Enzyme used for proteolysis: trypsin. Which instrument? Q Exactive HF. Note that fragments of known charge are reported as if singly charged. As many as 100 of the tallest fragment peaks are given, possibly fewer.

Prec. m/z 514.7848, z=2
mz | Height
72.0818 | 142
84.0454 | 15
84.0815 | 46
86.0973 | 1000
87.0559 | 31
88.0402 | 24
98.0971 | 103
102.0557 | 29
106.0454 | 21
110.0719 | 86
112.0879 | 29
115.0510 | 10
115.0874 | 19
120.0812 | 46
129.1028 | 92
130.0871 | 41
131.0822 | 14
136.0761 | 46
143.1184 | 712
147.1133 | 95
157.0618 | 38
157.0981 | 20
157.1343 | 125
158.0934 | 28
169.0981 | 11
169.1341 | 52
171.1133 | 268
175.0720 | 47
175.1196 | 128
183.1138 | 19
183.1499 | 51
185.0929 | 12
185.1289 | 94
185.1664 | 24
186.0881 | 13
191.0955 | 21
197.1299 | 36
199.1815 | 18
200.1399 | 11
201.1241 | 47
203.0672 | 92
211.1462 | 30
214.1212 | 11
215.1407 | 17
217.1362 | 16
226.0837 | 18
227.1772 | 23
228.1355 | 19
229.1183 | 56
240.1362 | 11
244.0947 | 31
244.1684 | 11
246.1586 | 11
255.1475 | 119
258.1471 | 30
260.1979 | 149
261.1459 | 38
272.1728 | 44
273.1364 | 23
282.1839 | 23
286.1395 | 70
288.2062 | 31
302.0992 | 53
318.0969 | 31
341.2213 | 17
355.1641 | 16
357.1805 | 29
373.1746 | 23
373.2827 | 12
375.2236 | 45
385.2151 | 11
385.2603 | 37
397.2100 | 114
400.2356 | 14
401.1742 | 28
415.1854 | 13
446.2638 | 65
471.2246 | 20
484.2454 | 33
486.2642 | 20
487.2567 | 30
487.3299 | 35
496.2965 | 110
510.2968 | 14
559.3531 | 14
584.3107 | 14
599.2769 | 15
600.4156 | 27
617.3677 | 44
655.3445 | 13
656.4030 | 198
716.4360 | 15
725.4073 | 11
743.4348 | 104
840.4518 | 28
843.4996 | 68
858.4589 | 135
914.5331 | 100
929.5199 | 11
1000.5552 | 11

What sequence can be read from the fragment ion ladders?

The precursor, m/z 514.7848 with charge state 2+, has neutral mass 1027.555 Da.

y ions, from the C-terminus, starting at water plus a proton (19.018):
y1 147.1133: +128.0955 = K
y2 260.1979: +113.0846 = L/I
y3 375.2236: +115.0257 = D
y4 446.2638: +71.0402 = A
y5 559.3531: +113.0893 = L/I
y6 656.4030: +97.0499 = P
y7 743.4348: +87.0318 = S
y8 858.4589: +115.0241 = D
Interval from the last y ion to the full peptide (MH+): 170.10 = a gap that fits A + V, or G + L/I (order open)

The b series is read from the N-terminus and starts from a proton (1.007):
b2 171.1133: +170.1060 = a gap that fits A + V, or G + L/I (order open)
b3 286.1395: +115.0262 = D
b4 373.1746: +87.0351 = S

That gives [gap 170.1060]DSPLADLK; these steps do not settle the rest. Leu and Ile weigh the same, so both are written L.

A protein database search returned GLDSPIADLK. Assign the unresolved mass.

GL weighs 170.106, for the gap of 170.1060.
The whole peptide comes to 1027.555 Da, against 1027.555 measured.

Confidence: very strong, 99%
Peaks accounted for: 84.0815 = Imm-K-NH3; 86.0973 = Imm-L/I; 88.0402 = Imm-D; 129.1028 = y1-H2O; 130.0871 = y1-NH3; 143.1184 = a2; 147.1133 = y1; 157.0981 = int(SP-CO); 157.1343 = int(IA-CO); 171.1133 = b2; 175.0720 = int(DS-CO); 183.1499 = int(PI-CO); 185.0929 = int(SP); 185.1289 = int(IA); 201.1241 = int(LD-CO); 203.0672 = int(DS); 211.1462 = int(PI); 229.1183 = int(LD); 258.1471 = a3; 260.1979 = y2; 282.1839 = int(PIA); 286.1395 = b3; 355.1641 = b4-H2O; 373.1746 = b4; 375.2236 = y3; 397.2100 = int(PIAD); 446.2638 = y4; 510.2968 = int(PIADL); 559.3531 = y5; 656.4030 = y6; 743.4348 = y7; 840.4518 = y8-H2O; 858.4589 = y8